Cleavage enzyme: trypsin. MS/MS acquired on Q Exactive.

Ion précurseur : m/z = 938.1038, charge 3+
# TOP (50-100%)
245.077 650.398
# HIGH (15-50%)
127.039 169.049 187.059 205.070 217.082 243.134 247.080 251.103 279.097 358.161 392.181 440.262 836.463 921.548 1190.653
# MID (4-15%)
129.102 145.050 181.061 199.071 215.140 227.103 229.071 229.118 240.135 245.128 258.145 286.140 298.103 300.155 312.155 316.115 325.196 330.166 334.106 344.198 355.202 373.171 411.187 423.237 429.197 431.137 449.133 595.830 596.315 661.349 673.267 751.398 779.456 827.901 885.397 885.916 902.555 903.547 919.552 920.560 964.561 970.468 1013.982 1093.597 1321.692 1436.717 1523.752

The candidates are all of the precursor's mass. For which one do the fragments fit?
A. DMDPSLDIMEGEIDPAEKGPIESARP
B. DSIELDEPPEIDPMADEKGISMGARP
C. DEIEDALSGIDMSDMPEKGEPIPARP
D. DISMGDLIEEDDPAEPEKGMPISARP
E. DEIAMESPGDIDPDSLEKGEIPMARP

Best fit: C
Matched b and y ions by option: 0 for A, 0 for B, 17 for C, 1 for D and 5 for E.

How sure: secure, 99%
Interpreted peaks: int(EI-CO) = 215.140 | a2 = 217.082 | int(PE) = 227.103 | int(ID) = 229.118 | int(EK-H2O) = 240.135 | int(EI) = 243.134 | b2 = 245.077 | int(EK) = 258.145 | int(GID) = 286.140 | int(EDA-H2O) = 298.103 | int(DAL) = 300.155 | int(EDA) = 316.115 | y3-H2O = 325.196 | a3 = 330.166 | int(DMS) = 334.106 | b3 = 358.161 | int(SGID) = 373.171 | y4-NH3 = 423.237 | int(IEDA) = 429.197 | y4 = 440.262 | int(DMSD) = 449.133 | y11^2+ = 595.830 | y6 = 650.398 | y12^2+ = 661.349 | b6 = 673.267 | y15^2+ = 827.901 | y8 = 836.463 | y9 = 964.561 | y18^2+ = 970.468 | y19^2+ = 1013.982 | y10 = 1093.597 | y11 = 1190.653 | y12 = 1321.692 | y13 = 1436.717 | y14 = 1523.752